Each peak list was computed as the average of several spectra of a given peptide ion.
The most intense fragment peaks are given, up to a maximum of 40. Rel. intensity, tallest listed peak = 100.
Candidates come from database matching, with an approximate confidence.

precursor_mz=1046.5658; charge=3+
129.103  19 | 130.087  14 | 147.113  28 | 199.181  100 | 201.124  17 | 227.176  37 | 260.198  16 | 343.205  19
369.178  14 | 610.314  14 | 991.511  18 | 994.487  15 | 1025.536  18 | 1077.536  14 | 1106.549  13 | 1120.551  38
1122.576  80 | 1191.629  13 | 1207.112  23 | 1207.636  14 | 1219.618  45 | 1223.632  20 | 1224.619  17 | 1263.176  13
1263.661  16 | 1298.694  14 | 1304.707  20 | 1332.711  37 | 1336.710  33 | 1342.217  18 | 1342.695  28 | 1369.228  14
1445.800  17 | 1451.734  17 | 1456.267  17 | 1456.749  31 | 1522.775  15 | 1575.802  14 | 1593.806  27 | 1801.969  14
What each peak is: {"147.113": "y1+ +K", "260.198": "y2+ +L", "1263.176": "y23++", "1298.694": "y24++ +A", "1342.217": "y25++ +S", "1456.267": "y27++ +DL", "227.176": "b2+ +II", "129.103": "y1-H2O+", "130.087": "y1-NH3+", "199.181": "a2+", "1263.661": "y23++ isotope", "1456.749": "y27++ isotope"}
Assignment: IIDLSAIQDEVILVAAD(co2)LTPSETAQLNLK 60%

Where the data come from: The biological material was derived from Escherichia coli. Fragmentation was done with HCD.